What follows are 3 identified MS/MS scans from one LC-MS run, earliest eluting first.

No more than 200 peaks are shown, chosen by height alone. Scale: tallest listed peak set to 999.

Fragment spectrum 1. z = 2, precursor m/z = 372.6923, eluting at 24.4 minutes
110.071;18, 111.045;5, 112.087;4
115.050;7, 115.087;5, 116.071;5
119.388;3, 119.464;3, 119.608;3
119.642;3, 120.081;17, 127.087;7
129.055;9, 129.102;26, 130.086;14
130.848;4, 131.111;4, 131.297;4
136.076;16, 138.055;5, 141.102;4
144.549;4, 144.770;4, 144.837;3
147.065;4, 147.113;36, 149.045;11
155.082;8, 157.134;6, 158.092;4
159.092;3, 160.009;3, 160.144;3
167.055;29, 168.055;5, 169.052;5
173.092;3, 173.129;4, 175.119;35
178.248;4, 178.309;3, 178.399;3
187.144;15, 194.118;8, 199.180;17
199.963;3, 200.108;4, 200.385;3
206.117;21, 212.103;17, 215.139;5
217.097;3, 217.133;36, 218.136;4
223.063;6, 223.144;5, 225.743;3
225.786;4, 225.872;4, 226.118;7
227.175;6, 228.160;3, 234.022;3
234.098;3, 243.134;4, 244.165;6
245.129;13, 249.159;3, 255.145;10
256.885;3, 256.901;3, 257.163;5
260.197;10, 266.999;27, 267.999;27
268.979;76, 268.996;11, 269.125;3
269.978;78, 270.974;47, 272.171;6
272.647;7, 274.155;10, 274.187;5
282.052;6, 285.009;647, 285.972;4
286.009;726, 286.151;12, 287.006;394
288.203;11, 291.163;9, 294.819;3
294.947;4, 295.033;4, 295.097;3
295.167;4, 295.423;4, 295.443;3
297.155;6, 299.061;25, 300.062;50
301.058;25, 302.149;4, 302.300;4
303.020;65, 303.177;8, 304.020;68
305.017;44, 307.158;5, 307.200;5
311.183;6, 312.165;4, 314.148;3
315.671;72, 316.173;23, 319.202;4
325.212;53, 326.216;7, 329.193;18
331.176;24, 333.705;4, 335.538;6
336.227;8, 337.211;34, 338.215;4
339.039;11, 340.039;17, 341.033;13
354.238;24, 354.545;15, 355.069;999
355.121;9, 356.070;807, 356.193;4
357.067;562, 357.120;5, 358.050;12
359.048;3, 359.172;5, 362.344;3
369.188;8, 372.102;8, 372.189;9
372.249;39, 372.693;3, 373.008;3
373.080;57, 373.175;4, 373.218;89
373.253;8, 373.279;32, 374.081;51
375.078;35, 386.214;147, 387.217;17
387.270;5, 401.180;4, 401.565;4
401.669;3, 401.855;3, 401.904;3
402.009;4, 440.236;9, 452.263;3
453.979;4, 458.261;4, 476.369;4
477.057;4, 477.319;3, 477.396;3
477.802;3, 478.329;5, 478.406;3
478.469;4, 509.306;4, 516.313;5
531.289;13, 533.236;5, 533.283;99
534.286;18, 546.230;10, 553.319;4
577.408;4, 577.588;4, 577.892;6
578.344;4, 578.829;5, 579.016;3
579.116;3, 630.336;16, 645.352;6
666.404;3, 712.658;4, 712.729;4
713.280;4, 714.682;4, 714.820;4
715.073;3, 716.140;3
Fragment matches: [(175.12, "y1"), (272.17, "y2"), (329.19, "y3"), (386.21, "y4"), (533.28, "y5"), (630.34, "y6"), (315.67, "y6^2"), (115.05, "b2"), (212.10, "b3"), (359.17, "b4"), (158.09, "y1-NH3"), (255.15, "y2-NH3"), (311.18, "y3-H2O"), (312.17, "y3-NH3"), (369.19, "y4-NH3"), (307.16, "y6-NH3^2"), (331.18, "a4"), (372.69, "p^2"), (112.09, "immonium R-NH3"), (120.08, "immonium F"), (316.17, "y6^2 13C"), (387.22, "y4 13C"), (534.29, "y5 13C")]
Match: GGPFGGPR
Assignment confidence: good
Mods: none | Calculated monoisotopic mass: 743.3715 Da | Share of listed intensity explained: 9% | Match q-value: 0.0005 | Protein match: Alternative splicing factor SRp55/B52/SRp75 (RRM superfamily) (A0A0F7SQE2) | Protein positions: 91-98 | Order taken from the database: none

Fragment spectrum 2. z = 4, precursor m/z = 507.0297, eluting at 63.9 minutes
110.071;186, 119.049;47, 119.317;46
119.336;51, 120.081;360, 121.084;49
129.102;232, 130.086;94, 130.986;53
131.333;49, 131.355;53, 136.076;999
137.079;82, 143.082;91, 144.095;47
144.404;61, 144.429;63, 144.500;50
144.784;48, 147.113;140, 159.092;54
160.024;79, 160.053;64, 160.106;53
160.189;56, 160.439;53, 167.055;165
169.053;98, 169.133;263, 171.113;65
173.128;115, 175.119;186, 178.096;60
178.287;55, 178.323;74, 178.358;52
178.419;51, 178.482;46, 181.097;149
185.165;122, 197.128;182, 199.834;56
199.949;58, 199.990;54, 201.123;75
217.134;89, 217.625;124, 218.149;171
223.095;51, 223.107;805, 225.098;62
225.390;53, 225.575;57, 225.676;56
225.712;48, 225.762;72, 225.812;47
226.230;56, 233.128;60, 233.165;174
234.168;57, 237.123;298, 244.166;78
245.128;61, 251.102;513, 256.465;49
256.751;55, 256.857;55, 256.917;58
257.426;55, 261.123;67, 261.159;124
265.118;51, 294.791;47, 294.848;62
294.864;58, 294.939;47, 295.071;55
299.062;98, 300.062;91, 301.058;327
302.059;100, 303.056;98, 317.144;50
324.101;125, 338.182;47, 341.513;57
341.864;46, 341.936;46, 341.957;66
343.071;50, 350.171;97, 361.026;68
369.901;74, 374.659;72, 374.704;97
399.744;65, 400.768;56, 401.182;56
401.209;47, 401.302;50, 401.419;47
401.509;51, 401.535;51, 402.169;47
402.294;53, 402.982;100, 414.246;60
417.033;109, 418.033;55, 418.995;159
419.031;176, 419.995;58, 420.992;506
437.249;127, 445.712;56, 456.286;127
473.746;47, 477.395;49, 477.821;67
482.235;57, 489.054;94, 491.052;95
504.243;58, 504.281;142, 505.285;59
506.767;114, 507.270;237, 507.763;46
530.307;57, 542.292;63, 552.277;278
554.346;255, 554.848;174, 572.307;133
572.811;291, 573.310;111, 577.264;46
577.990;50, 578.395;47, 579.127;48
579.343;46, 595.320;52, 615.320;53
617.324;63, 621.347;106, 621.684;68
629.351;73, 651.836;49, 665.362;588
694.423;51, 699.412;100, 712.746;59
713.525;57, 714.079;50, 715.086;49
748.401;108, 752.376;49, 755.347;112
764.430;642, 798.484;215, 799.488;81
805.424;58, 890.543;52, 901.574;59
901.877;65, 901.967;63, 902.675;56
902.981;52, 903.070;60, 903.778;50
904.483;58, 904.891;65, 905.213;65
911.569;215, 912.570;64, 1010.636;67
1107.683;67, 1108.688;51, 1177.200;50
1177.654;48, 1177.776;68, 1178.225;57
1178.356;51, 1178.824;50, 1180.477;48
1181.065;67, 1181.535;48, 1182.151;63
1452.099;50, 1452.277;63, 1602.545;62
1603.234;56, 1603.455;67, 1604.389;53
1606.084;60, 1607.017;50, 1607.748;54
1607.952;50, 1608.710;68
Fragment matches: [(147.11, "y1"), (218.15, "y2"), (699.41, "y6"), (798.48, "y7"), (399.74, "y7^2"), (911.57, "y8"), (456.29, "y8^2"), (1010.64, "y9"), (1107.68, "y10"), (554.35, "y10^2"), (369.90, "y10^3"), (530.31, "y15^3"), (621.35, "y17^3"), (324.10, "b2"), (374.66, "b6^2"), (904.48, "b16^2"), (129.10, "y1-H2O"), (130.09, "y1-NH3"), (201.12, "y2-NH3"), (110.07, "immonium H"), (136.08, "immonium Y"), (137.08, "immonium Y 13C"), (554.85, "y10^2 13C"), (621.68, "y17^3 13C"), (799.49, "y7 13C"), (912.57, "y8 13C"), (1108.69, "y10 13C")]
Match: YC(cam)ISHSAVPVIVVRPEAK
Assignment confidence: firm
Mods: carbamidomethylation on C2 | Calculated monoisotopic mass: 2024.0877 Da | Share of listed intensity explained: 20% | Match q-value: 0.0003 | Protein match: UspA (A0A0F7SSK8) | Protein positions: 260-277 | Order taken from the database: S4-S6, A7-V8, V13-E16
Another precursor seems to contribute: SYVLDVYR, charge 2, m/z 507.77; its peaks: y1 175.12, b2 251.10, y2 338.18, b3 350.17, y3 437.25, y4 552.28, y5 665.36, y6 764.43

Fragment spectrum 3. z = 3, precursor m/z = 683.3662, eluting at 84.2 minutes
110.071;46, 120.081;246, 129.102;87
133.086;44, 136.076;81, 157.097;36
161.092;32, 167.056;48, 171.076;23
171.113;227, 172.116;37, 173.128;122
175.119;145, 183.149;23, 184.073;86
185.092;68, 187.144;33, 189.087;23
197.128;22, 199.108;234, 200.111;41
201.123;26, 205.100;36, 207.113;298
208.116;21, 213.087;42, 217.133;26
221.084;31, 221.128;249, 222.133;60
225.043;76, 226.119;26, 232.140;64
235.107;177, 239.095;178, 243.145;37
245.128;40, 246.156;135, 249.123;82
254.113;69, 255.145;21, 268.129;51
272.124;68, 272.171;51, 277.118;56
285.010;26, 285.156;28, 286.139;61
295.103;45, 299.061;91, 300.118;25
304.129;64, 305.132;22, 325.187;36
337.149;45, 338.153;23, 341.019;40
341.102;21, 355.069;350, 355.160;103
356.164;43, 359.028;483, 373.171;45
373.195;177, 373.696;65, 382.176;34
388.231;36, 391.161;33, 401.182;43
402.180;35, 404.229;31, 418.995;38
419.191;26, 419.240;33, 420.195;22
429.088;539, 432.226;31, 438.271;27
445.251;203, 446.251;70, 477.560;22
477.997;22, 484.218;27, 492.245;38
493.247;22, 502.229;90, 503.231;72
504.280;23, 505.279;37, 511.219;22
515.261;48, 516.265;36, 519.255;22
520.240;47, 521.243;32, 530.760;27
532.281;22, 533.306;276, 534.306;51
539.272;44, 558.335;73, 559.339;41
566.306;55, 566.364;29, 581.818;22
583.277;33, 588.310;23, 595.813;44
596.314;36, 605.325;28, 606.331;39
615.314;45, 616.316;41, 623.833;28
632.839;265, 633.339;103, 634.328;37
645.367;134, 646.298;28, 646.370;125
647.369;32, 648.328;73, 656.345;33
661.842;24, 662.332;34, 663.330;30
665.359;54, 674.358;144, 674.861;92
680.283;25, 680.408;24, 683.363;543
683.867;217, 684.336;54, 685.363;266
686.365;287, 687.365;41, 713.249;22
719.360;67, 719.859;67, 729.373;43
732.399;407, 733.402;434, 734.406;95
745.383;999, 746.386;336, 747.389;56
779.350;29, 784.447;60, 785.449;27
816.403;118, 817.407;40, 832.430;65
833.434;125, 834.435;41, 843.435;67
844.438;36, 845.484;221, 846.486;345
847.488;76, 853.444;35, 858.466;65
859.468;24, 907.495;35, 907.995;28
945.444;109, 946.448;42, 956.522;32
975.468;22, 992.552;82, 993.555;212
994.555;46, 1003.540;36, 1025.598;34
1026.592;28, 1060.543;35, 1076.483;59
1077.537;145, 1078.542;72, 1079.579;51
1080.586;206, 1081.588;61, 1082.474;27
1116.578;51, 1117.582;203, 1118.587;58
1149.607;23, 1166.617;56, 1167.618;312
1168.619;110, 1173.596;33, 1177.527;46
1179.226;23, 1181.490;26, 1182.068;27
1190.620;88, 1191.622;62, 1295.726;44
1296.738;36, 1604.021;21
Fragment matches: [(175.12, "y1"), (533.31, "y5"), (648.33, "y6"), (745.38, "y7"), (373.20, "y7^2"), (858.47, "y8"), (1295.73, "y12"), (907.50, "y16^2"), (235.11, "b2"), (382.18, "b3"), (511.22, "b4"), (1077.54, "b9"), (539.27, "b9^2"), (1190.62, "b10"), (595.81, "b10^2"), (530.76, "b9-NH3^2"), (1173.60, "b10-NH3"), (207.11, "a2"), (683.36, "p^3"), (300.12, "internal-PDS"), (325.19, "internal-PLN"), (373.17, "internal-DSAV"), (391.16, "internal-FEN"), (438.27, "internal-PLNI"), (519.26, "internal-FENK"), (120.08, "immonium F"), (208.12, "a2 13C"), (373.70, "y7^2 13C"), (534.31, "y5 13C"), (596.31, "b10^2 13C"), (746.39, "y7 13C"), (747.39, "y7 13C2"), (859.47, "y8 13C"), (908.00, "y16^2 13C"), (1078.54, "b9 13C"), (1191.62, "b10 13C"), (1296.74, "y12 13C")]
Match: SFFENKPLNIIPDSAVTR
Assignment confidence: good
Mods: none | Calculated monoisotopic mass: 2047.0738 Da | Share of listed intensity explained: 26% | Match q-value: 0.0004 | Protein match: Crossover junction endonuclease MUS81 (A0A0F7SL44) | Protein positions: 230-247 | Order taken from the database: S1-F2, N5-K6, P7-N9, S14-T17
Another precursor seems to contribute: TFGGGLFPGGIDAR, charge 2, m/z 682.85; its peaks: y2 246.16, b2 249.12, y6 588.31, y7 685.36, y8 832.43, y12 1116.58

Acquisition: The sample under study is from Phaffia rhodozyma. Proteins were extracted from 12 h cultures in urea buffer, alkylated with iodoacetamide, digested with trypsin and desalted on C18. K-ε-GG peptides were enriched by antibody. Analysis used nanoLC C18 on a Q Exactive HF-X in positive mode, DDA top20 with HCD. Sample conditions: strain: CBS 6938; material: cells; time: 12 h culture; extract: K-ε-GG ubiquitin remnant peptide enrichment. Proteins were proteolysed with trypsin. Mass spectrometer: Q Exactive HF-X. Fragmentation method: HCD.